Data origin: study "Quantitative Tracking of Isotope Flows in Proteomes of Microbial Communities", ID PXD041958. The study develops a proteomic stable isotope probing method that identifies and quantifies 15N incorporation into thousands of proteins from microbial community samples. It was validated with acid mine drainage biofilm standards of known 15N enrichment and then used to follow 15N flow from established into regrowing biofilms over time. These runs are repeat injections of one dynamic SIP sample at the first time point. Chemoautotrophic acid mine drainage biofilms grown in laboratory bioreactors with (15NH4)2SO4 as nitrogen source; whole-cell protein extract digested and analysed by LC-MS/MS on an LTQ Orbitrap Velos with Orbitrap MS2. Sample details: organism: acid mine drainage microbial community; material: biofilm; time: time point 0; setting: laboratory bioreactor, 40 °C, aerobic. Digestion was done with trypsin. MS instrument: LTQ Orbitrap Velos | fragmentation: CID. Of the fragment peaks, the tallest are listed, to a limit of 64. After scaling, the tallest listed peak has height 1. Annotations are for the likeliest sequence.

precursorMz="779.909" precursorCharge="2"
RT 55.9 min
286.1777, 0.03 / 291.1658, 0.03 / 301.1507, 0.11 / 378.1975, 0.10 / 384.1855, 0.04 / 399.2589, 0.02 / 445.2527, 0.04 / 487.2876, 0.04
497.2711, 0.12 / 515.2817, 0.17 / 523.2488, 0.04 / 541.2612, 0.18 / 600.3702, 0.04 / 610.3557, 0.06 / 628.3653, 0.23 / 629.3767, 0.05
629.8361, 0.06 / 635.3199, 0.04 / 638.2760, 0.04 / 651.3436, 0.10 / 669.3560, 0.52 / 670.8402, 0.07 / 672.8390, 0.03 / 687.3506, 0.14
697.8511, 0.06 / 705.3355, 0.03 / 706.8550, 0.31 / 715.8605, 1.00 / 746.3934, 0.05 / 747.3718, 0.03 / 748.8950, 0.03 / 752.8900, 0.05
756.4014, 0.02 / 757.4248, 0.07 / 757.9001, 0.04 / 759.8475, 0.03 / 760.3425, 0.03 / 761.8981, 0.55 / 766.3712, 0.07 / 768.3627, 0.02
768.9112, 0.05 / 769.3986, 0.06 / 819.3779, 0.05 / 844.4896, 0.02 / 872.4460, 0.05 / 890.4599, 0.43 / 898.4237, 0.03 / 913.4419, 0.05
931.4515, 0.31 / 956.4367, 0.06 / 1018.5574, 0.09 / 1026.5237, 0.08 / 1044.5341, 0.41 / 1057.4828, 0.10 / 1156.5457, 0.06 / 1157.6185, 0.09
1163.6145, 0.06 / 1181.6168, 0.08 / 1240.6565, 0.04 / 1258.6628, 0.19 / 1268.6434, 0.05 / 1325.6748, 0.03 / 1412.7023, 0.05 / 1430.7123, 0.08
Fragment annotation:
| m/z | ion |
|---|---|
| 291.1658 | y3 +GSK |
| 378.1975 | y4 +S |
| 541.2612 | y5 +Y |
| 669.3560 | y6 +K |
| 931.4515 | y8 +FD |
| 1044.5341 | y9 +L |
| 1157.6185 | y10 +I |
| 1258.6628 | y11 +T |
| 629.8361 | y11²⁺ |
| 687.3506 | y12²⁺ +D |
| 1430.7123 | y13 +G |
| 715.8605 | y13²⁺ |
| 301.1507 | b3 +KGD |
| 515.2817 | b5 +TI |
| 628.3653 | b6 +L |
| 890.4599 | b8 +FD |
| 1018.5574 | b9 +K |
| 1181.6168 | b10 +Y |
| 1268.6434 | b11 +S |
| 1325.6748 | b12 +G |
| 1412.7023 | b13 +S |
| 706.8550 | b13²⁺ |
| 523.2488 | y5-H2O |
| 651.3436 | y6-H2O |
| 766.3712 | y7-H2O |
| 913.4419 | y8-H2O |
| 1026.5237 | y9-H2O |
| 1240.6565 | y11-H2O |
| 384.1855 | b4-H2O |
| 497.2711 | b5-H2O |
| 610.3557 | b6-H2O |
| 757.4248 | b7-H2O |
| 872.4460 | b8-H2O |
| 1163.6145 | b10-H2O |
| 697.8511 | b13-H2O²⁺ |
| 487.2876 | a5 |
| 600.3702 | a6 |
Candidate: KGDTILFDKYSGSK, probability 99%
Chemical formula: C70H111N17O23; Calculated monoisotopic mass: 1557.8039 Da; Matched intensity: 77%; Bonds covered: 12 of 13; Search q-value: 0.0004; Residues whose order the peaks leave open: F7-D8